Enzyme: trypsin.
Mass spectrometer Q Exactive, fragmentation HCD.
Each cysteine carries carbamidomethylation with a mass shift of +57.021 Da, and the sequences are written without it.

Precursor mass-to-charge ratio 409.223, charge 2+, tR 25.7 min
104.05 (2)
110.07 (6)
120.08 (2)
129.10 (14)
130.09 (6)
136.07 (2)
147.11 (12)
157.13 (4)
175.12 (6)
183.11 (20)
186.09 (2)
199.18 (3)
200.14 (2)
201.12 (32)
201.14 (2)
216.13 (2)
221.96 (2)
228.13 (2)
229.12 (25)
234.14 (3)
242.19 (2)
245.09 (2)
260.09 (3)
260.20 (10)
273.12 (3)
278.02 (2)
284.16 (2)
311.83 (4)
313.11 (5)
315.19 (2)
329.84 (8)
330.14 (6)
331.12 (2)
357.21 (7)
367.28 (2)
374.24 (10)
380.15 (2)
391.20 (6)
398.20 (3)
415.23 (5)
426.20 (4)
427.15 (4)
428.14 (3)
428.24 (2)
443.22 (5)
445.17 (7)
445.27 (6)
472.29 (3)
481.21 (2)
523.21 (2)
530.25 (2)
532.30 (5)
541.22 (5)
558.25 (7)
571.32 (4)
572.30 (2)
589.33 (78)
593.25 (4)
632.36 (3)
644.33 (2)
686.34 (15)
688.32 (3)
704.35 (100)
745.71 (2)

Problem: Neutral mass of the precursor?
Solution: Evaluating 2 × (m/z − 1.00728) gives 816.431 Da.

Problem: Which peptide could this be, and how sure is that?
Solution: IDGSANLK [confident, 99%]

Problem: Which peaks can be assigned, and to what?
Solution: y1-18 (129.10), y1-17 (130.09), y1 (147.11), internal AN (186.09), internal NL-28 (200.14), a2 (201.12), internal NL (228.13), b2 (229.12), y2-18 (242.19), internal DGS (260.09), y2 (260.20), internal SAN (273.12), internal GSAN (330.14), internal DGSA (331.12), y3-17 (357.21), y3 (374.24), b5-18 (426.20), y4-17 (428.24), y4 (445.27), a6 (530.25), y5 (532.30), b6-17 (541.22), b6 (558.25), y6-18 (571.32), y6-17 (572.30), y6 (589.33), y7-18 (686.34), y7 (704.35)